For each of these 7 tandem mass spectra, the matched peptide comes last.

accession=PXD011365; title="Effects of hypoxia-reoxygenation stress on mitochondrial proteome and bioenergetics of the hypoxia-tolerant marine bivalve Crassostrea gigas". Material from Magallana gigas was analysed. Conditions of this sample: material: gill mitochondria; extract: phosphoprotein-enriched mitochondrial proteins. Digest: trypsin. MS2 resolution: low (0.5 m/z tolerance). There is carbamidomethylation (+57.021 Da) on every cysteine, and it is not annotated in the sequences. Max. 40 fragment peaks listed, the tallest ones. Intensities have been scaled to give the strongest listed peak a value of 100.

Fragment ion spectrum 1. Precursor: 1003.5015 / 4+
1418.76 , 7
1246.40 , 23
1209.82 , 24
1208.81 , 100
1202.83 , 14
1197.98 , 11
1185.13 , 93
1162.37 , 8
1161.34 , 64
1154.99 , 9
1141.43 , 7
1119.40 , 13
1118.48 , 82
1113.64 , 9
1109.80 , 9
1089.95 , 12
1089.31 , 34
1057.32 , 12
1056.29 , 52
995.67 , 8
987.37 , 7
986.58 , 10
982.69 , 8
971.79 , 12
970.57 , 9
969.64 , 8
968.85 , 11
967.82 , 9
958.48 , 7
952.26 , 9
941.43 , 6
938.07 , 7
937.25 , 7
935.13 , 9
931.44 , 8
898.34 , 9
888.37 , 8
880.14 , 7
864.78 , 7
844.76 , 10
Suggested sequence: SGMLAAESVFDLVTDEEKVSQSPTAGLEPVKYEENLK (0.90)
Cleavages seen: 8 of 36
Annotation:
1418.76 , 7 [y12]
1246.40 , 23 [n/a]
1209.82 , 24 [n/a]
1208.81 , 100 [n/a]
1202.83 , 14 [n/a]
1197.98 , 11 [n/a]
1185.13 , 93 [n/a]
1162.37 , 8 [n/a]
1161.34 , 64 [y31+++]
1154.99 , 9 [n/a]
1141.43 , 7 [n/a]
1119.40 , 13 [n/a]
1118.48 , 82 [n/a]
1113.64 , 9 [n/a]
1109.80 , 9 [n/a]
1089.95 , 12 [n/a]
1089.31 , 34 [y29+++]
1057.32 , 12 [n/a]
1056.29 , 52 [y28+++]
995.67 , 8 [y18++]
987.37 , 7 [n/a]
986.58 , 10 [y18-H2O++]
982.69 , 8 [n/a]
971.79 , 12 [n/a]
970.57 , 9 [n/a]
969.64 , 8 [n/a]
968.85 , 11 [y26+++]
967.82 , 9 [n/a]
958.48 , 7 [n/a]
952.26 , 9 [y17++]
941.43 , 6 [n/a]
938.07 , 7 [n/a]
937.25 , 7 [n/a]
935.13 , 9 [n/a]
931.44 , 8 [n/a]
898.34 , 9 [n/a]
888.37 , 8 [n/a]
880.14 , 7 [n/a]
864.78 , 7 [n/a]
844.76 , 10 [y15++]

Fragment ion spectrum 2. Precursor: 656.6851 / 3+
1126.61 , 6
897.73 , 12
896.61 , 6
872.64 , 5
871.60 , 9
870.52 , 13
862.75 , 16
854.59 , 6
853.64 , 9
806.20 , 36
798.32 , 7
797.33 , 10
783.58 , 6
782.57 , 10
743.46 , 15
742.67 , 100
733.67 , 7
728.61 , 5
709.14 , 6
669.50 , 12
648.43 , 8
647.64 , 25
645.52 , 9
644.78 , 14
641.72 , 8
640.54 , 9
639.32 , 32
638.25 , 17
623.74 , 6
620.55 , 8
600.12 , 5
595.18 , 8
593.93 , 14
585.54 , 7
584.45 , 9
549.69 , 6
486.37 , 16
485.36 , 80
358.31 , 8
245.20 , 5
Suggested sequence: LMLPTILNMAGDNVPNVR (0.90)
Cleavages seen: 9 of 17
Annotation:
1126.61 , 6 [n/a]
897.73 , 12 [b17++]
896.61 , 6 [b8]
872.64 , 5 [n/a]
871.60 , 9 [y8 M+1]
870.52 , 13 [y8]
862.75 , 16 [y16++]
854.59 , 6 [n/a]
853.64 , 9 [y16-H2O++ or y8-NH3]
806.20 , 36 [y15++]
798.32 , 7 [n/a]
797.33 , 10 [n/a]
783.58 , 6 [b7 M+1]
782.57 , 10 [b7]
743.46 , 15 [n/a]
742.67 , 100 [b14++]
733.67 , 7 [b14-H2O++]
728.61 , 5 [n/a]
709.14 , 6 [n/a]
669.50 , 12 [b6]
648.43 , 8 [n/a]
647.64 , 25 [n/a]
645.52 , 9 [n/a]
644.78 , 14 [n/a]
641.72 , 8 [n/a]
640.54 , 9 [n/a]
639.32 , 32 [n/a]
638.25 , 17 [n/a]
623.74 , 6 [n/a]
620.55 , 8 [n/a]
600.12 , 5 [n/a]
595.18 , 8 [n/a]
593.93 , 14 [y11++]
585.54 , 7 [n/a]
584.45 , 9 [y5]
549.69 , 6 [n/a]
486.37 , 16 [y4 M+1]
485.36 , 80 [y4]
358.31 , 8 [b3]
245.20 , 5 [b2]

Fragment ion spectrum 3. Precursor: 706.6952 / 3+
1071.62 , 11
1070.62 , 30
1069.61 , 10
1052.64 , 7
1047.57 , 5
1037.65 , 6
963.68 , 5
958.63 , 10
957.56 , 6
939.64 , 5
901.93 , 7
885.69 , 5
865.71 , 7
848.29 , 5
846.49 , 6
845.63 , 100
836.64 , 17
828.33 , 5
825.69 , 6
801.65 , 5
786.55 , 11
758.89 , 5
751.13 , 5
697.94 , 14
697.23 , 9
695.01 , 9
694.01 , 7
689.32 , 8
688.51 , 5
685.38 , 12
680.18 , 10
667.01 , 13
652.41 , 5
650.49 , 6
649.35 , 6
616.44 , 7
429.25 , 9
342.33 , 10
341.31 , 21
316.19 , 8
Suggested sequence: SDLIPLFTALAQDEQDSVR (0.90)
Cleavages seen: 6 of 18
Annotation:
1071.62 , 11 [n/a]
1070.62 , 30 [n/a]
1069.61 , 10 [n/a]
1052.64 , 7 [n/a]
1047.57 , 5 [y9]
1037.65 , 6 [n/a]
963.68 , 5 [b18-H2O++]
958.63 , 10 [b9 or y17++]
957.56 , 6 [n/a]
939.64 , 5 [n/a]
901.93 , 7 [y16++]
885.69 , 5 [n/a]
865.71 , 7 [n/a]
848.29 , 5 [y7]
846.49 , 6 [n/a]
845.63 , 100 [y15++]
836.64 , 17 [y15-H2O++]
828.33 , 5 [n/a]
825.69 , 6 [n/a]
801.65 , 5 [n/a]
786.55 , 11 [b7]
758.89 , 5 [n/a]
751.13 , 5 [n/a]
697.94 , 14 [n/a]
697.23 , 9 [n/a]
695.01 , 9 [n/a]
694.01 , 7 [n/a]
689.32 , 8 [n/a]
688.51 , 5 [n/a]
685.38 , 12 [n/a]
680.18 , 10 [n/a]
667.01 , 13 [y12++]
652.41 , 5 [n/a]
650.49 , 6 [n/a]
649.35 , 6 [n/a]
616.44 , 7 [y11++]
429.25 , 9 [b4]
342.33 , 10 [n/a]
341.31 , 21 [n/a]
316.19 , 8 [b3]

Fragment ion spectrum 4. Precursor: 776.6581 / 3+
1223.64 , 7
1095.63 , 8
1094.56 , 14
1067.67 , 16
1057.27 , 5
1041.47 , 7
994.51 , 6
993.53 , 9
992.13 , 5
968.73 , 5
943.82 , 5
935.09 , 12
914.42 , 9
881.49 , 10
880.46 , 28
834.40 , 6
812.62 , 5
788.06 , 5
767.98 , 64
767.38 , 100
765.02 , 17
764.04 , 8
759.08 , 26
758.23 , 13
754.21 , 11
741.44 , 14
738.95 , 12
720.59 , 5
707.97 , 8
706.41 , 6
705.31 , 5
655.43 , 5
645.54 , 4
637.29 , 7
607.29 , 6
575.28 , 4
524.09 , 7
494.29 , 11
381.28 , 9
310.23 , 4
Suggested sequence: YYDPNTCGFDFNGAMEDIAK (0.90)
Cleavages seen: 5 of 19
Annotation:
1223.64 , 7 [n/a]
1095.63 , 8 [n/a]
1094.56 , 14 [n/a]
1067.67 , 16 [n/a]
1057.27 , 5 [n/a]
1041.47 , 7 [n/a]
994.51 , 6 [n/a]
993.53 , 9 [n/a]
992.13 , 5 [n/a]
968.73 , 5 [n/a]
943.82 , 5 [n/a]
935.09 , 12 [y17-H2O++]
914.42 , 9 [b7]
881.49 , 10 [n/a]
880.46 , 28 [n/a]
834.40 , 6 [y8]
812.62 , 5 [n/a]
788.06 , 5 [y14++]
767.98 , 64 [n/a]
767.38 , 100 [b13-H2O++]
765.02 , 17 [n/a]
764.04 , 8 [n/a]
759.08 , 26 [n/a]
758.23 , 13 [n/a]
754.21 , 11 [b6]
741.44 , 14 [n/a]
738.95 , 12 [b12-H2O++]
720.59 , 5 [n/a]
707.97 , 8 [y13++]
706.41 , 6 [y6]
705.31 , 5 [n/a]
655.43 , 5 [n/a]
645.54 , 4 [n/a]
637.29 , 7 [n/a]
607.29 , 6 [n/a]
575.28 , 4 [y5]
524.09 , 7 [n/a]
494.29 , 11 [n/a]
381.28 , 9 [n/a]
310.23 , 4 [n/a]

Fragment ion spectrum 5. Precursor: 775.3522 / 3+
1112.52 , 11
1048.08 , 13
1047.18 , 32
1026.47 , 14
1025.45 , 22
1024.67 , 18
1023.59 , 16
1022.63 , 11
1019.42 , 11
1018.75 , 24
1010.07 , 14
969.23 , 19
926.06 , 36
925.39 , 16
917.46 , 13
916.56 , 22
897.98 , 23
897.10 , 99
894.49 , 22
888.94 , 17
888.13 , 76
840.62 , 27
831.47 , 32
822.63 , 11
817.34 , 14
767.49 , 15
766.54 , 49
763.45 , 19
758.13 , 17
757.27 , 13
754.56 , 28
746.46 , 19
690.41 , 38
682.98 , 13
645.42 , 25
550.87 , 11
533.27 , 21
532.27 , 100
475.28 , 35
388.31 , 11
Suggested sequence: MFYHQPSDAEWDATLGSVGGR (0.90)
Cleavages seen: 9 of 20
Annotation:
1112.52 , 11 [n/a]
1048.08 , 13 [n/a]
1047.18 , 32 [b19++]
1026.47 , 14 [n/a]
1025.45 , 22 [n/a]
1024.67 , 18 [n/a]
1023.59 , 16 [y19++]
1022.63 , 11 [n/a]
1019.42 , 11 [n/a]
1018.75 , 24 [b18++]
1010.07 , 14 [n/a]
969.23 , 19 [b17++]
926.06 , 36 [n/a]
925.39 , 16 [b16++]
917.46 , 13 [n/a]
916.56 , 22 [b16-H2O++]
897.98 , 23 [n/a]
897.10 , 99 [b15++]
894.49 , 22 [n/a]
888.94 , 17 [n/a]
888.13 , 76 [b15-H2O++]
840.62 , 27 [b14++]
831.47 , 32 [b14-H2O++]
822.63 , 11 [n/a]
817.34 , 14 [y9]
767.49 , 15 [n/a]
766.54 , 49 [n/a]
763.45 , 19 [n/a]
758.13 , 17 [n/a]
757.27 , 13 [n/a]
754.56 , 28 [b12++]
746.46 , 19 [y8]
690.41 , 38 [n/a]
682.98 , 13 [y19+++]
645.42 , 25 [y7]
550.87 , 11 [n/a]
533.27 , 21 [y6 M+1]
532.27 , 100 [y6]
475.28 , 35 [y5]
388.31 , 11 [y4]

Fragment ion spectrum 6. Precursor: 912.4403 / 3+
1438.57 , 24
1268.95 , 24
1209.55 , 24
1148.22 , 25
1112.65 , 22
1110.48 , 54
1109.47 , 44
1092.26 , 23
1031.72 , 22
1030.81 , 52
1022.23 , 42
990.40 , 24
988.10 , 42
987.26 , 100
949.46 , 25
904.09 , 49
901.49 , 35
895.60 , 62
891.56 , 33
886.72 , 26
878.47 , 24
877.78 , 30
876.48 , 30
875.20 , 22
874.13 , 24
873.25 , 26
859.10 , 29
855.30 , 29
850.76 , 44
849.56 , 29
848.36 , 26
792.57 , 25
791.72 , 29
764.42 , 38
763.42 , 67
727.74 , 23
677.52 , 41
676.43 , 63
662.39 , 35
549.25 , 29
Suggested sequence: [Gln->pyro-Glu]-QFHNMKPNAVGFVEYNLSPFEQR (0.90)
Cleavages seen: 7 of 22
Annotation:
1438.57 , 24 [n/a]
1268.95 , 24 [n/a]
1209.55 , 24 [n/a]
1148.22 , 25 [n/a]
1112.65 , 22 [n/a]
1110.48 , 54 [n/a]
1109.47 , 44 [n/a]
1092.26 , 23 [n/a]
1031.72 , 22 [n/a]
1030.81 , 52 [b18++]
1022.23 , 42 [n/a]
990.40 , 24 [y8]
988.10 , 42 [n/a]
987.26 , 100 [b17++]
949.46 , 25 [n/a]
904.09 , 49 [n/a]
901.49 , 35 [n/a]
895.60 , 62 [n/a]
891.56 , 33 [n/a]
886.72 , 26 [n/a]
878.47 , 24 [y15++]
877.78 , 30 [n/a]
876.48 , 30 [y7]
875.20 , 22 [n/a]
874.13 , 24 [n/a]
873.25 , 26 [b15++]
859.10 , 29 [n/a]
855.30 , 29 [n/a]
850.76 , 44 [n/a]
849.56 , 29 [n/a]
848.36 , 26 [b7-H2O]
792.57 , 25 [n/a]
791.72 , 29 [b14++]
764.42 , 38 [y6 M+1]
763.42 , 67 [y6]
727.74 , 23 [b13++]
677.52 , 41 [n/a]
676.43 , 63 [y5]
662.39 , 35 [n/a]
549.25 , 29 [n/a]

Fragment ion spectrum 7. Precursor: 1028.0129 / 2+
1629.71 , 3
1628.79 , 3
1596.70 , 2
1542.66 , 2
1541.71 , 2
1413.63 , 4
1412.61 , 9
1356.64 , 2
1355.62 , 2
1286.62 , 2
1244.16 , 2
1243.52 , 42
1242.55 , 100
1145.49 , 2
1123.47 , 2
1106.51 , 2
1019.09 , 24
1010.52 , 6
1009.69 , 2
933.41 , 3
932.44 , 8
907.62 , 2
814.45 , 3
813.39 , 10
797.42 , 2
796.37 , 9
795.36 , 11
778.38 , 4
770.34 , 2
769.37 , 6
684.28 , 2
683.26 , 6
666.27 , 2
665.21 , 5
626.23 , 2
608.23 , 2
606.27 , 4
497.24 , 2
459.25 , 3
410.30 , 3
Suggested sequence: QLGQSEGIPNVYYFGPSAK (0.99)
Cleavages seen: 8 of 18
Annotation:
1629.71 , 3 [y15 M+1]
1628.79 , 3 [y15]
1596.70 , 2 [b14]
1542.66 , 2 [n/a]
1541.71 , 2 [n/a]
1413.63 , 4 [y13 M+1]
1412.61 , 9 [y13]
1356.64 , 2 [y12 M+1]
1355.62 , 2 [y12]
1286.62 , 2 [b12]
1244.16 , 2 [n/a]
1243.52 , 42 [y11 M+1]
1242.55 , 100 [y11]
1145.49 , 2 [n/a]
1123.47 , 2 [b11]
1106.51 , 2 [b11-NH3]
1019.09 , 24 [p-H2O++]
1010.52 , 6 [n/a]
1009.69 , 2 [n/a]
933.41 , 3 [y8 M+1]
932.44 , 8 [y8]
907.62 , 2 [n/a]
814.45 , 3 [b8 M+1]
813.39 , 10 [b8]
797.42 , 2 [n/a]
796.37 , 9 [n/a]
795.36 , 11 [b8-H2O]
778.38 , 4 [n/a]
770.34 , 2 [y7 M+1]
769.37 , 6 [y7]
684.28 , 2 [b7-NH3 M+1]
683.26 , 6 [b7-NH3]
666.27 , 2 [n/a]
665.21 , 5 [n/a]
626.23 , 2 [b6-NH3]
608.23 , 2 [n/a]
606.27 , 4 [y6]
497.24 , 2 [b5-NH3]
459.25 , 3 [y5]
410.30 , 3 [b4-NH3]